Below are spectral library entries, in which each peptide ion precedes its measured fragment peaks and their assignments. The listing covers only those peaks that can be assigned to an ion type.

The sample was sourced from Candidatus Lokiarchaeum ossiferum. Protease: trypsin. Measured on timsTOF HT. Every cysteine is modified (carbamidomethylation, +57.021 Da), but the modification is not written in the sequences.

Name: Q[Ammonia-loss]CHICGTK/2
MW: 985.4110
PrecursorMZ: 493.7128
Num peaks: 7
358.181 386 y6²⁺
381.137 288 a3
409.131 999 b3
465.209 369 y4
522.214 249 b4
578.294 538 y5
682.251 295 b5
Reliability: 90%